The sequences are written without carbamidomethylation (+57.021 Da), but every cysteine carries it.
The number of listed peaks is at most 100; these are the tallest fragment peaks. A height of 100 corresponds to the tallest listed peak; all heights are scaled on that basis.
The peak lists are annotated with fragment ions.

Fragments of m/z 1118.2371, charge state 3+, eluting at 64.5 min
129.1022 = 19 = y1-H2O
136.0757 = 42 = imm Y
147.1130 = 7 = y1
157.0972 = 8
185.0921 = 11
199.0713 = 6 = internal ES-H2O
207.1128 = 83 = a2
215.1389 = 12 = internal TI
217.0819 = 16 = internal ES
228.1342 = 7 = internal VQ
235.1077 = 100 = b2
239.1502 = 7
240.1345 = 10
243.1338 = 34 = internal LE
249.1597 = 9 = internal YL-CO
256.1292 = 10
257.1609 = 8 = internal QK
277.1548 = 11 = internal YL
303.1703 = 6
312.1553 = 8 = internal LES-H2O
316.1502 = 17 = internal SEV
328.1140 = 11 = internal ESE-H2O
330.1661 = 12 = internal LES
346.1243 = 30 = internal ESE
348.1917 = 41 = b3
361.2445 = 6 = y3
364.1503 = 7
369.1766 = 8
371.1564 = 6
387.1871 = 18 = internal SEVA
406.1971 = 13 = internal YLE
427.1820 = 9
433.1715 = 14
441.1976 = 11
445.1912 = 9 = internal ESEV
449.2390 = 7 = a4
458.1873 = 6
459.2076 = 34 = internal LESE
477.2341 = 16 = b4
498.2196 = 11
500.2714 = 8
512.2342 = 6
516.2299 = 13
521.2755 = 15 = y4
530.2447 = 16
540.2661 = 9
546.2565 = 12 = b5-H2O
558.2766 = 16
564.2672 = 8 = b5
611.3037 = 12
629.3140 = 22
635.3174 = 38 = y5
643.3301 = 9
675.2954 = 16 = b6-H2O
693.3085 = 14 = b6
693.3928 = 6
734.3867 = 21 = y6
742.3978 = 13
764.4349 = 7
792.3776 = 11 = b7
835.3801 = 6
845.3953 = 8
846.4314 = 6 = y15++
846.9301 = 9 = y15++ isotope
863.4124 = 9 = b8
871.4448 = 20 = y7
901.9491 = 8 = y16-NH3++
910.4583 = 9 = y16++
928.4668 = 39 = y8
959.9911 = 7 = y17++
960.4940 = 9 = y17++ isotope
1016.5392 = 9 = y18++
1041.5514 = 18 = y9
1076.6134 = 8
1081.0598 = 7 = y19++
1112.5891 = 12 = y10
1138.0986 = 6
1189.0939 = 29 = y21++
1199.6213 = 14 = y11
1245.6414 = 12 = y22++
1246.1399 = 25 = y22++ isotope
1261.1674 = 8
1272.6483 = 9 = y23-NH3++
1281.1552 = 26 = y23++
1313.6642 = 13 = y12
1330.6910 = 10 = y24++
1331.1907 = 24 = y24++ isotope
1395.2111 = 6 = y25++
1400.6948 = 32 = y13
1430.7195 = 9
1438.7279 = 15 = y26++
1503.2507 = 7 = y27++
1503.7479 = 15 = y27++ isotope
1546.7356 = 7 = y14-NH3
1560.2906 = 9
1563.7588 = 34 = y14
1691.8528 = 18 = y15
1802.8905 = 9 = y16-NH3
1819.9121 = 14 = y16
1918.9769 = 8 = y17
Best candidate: AYLESEVAISEELVQKYSNSALGHVNCTIK (confident)
PTMs: only the fixed ones; Formula: C146H234N38O50S; Calculated monoisotopic mass: 3351.6657 Da; Precursor mass error: +7.1 ppm; Precursor neutral mass: 3351.689 Da

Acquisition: Species sampled: Homo sapiens. Recorded for this sample: clinical group: histologically normal; time: fetal; material: heart; extract: basic reversed-phase peptide fractionation; method: basic reversed-phase fractionation, LTQ Orbitrap Elite; fraction: 14. Enzyme used for proteolysis: trypsin. Acquired with HCD fragmentation.